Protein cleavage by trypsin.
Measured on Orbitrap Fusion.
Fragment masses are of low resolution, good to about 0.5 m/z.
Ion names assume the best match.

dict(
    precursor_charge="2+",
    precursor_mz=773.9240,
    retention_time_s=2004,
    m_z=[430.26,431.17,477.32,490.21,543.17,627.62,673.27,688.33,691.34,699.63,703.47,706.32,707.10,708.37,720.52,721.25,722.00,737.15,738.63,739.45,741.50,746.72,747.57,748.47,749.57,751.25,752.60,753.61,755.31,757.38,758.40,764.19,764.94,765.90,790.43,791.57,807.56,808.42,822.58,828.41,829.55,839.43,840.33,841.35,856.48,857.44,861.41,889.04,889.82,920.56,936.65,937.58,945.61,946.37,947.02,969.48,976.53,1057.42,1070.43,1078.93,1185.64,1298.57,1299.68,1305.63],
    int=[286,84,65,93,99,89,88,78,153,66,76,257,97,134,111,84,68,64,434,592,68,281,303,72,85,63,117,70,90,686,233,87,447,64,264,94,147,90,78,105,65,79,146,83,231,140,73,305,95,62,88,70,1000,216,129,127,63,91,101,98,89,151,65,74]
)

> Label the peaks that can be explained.
490.21 -> y4 | 757.38 -> y7 +PAV | 856.48 -> y8 +V | 969.48 -> y9 +L | 1070.43 -> y10 +T | 1185.64 -> y11 +D | 1298.57 -> y12 +L | 477.32 -> b4 | 691.34 -> b6 +TL | 790.43 -> b7 +V | 1057.42 -> b10 +PAV | 839.43 -> y8-NH3 | 673.27 -> b6-H2O | 764.94 -> parent-H2O²⁺ | 758.40 -> y7 13C | 791.57 -> b7 13C | 857.44 -> y8 13C | 1299.68 -> y12 13C

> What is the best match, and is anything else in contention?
{"TM[Oxidation]LDTLVPAVETLK": "99%"}